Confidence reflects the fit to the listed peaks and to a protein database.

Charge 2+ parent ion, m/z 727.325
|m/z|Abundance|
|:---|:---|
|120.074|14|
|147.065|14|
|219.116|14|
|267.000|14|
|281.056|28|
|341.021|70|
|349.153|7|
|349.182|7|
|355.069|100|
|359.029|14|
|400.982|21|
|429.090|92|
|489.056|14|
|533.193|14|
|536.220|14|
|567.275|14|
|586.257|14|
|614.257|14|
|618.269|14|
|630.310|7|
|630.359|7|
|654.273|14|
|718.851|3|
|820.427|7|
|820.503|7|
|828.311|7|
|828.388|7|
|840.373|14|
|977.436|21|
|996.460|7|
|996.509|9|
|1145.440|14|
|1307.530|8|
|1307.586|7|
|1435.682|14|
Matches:
1. AFEEHSWEQYK (0.98)
Modified residues: none
Formula: C67H88N16O21
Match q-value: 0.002
Observed mass: 1452.635 Da
Order not fixed by the main ion series: A1-F2, S6-W7, E8-Y10
Marked peaks:
m/z 219.116: b2
m/z 567.275: y4
m/z 586.257: a5
m/z 614.257: b5
m/z 618.269: y9²⁺
m/z 654.273: b10²⁺
m/z 840.373: y6
m/z 977.436: y7
m/z 1307.530: b10

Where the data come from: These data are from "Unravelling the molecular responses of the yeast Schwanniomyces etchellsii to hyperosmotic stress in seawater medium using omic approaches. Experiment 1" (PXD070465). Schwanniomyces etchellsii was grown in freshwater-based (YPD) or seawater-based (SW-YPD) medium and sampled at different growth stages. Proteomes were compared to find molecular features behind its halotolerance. The sample: organism: Schwanniomyces etchellsii; strain: CECT 11406; material: yeast cells. Proteins were subjected to digestion with trypsin. Acquired on TripleTOF 6600+.